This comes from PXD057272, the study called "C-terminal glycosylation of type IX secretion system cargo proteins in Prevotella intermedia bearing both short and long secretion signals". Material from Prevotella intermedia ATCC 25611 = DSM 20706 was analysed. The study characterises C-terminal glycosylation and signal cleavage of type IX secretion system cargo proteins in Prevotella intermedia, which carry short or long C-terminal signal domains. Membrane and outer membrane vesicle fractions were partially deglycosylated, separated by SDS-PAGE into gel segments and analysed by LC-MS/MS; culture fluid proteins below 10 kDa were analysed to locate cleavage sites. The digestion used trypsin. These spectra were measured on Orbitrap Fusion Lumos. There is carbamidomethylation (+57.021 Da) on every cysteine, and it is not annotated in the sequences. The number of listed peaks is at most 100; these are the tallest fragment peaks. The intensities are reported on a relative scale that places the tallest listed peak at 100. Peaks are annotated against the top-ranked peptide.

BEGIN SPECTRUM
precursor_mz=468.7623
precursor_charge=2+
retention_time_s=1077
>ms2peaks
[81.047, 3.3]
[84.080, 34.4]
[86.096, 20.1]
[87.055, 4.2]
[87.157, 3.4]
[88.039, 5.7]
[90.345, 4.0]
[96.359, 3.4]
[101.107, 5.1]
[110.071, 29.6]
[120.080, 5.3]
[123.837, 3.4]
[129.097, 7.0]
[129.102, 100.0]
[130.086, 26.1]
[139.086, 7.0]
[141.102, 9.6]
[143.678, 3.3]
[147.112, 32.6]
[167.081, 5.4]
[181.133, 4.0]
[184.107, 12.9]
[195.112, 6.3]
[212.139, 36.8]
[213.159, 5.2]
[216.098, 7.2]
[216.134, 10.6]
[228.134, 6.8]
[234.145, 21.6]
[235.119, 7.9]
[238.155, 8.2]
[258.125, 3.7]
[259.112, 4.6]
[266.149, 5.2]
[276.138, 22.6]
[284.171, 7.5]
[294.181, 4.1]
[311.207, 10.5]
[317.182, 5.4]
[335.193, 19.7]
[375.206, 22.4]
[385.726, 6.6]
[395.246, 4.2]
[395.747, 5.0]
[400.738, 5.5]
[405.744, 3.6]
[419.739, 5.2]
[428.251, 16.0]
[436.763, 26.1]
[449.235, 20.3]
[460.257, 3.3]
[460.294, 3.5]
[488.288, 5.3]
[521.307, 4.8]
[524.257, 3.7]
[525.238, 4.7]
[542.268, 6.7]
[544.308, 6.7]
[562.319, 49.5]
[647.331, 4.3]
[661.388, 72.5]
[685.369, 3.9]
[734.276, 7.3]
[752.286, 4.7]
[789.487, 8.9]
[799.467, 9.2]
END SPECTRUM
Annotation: 147.112: y1, 234.145: y2, 335.193: y3, 449.235: y4, 562.319: y5, 661.388: y6, 789.487: y7, 395.246: y7++, 276.138: b2, 375.206: b3, 488.288: b4, 129.102: y1-H2O, 130.086: y1-NH3, 216.134: y2-H2O, 317.182: y3-H2O, 544.308: y5-H2O, 212.139: b2-CH4SO, 258.125: b2-H2O, 259.112: b2-NH3, 311.207: b3-CH4SO, 685.369: b6-H2O, 460.294: a4, 436.763: precursor-CH4SO++, 213.159: internal VI, 216.098: internal NT, 228.134: internal IN, 428.251: internal VINT, 84.080: Imm-K-NH3, 86.096: Imm-L/I, 87.055: Imm-N, 101.107: Imm-K
Shortlist:
  M[+15.9949]KVINTSK: 99%
Molecular formula: C39H73N11O13S | Precursor mass error: -1.0 ppm | Explained intensity: 74% | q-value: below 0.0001 | Observed mass: 935.510 Da | Stretches of unproven order: none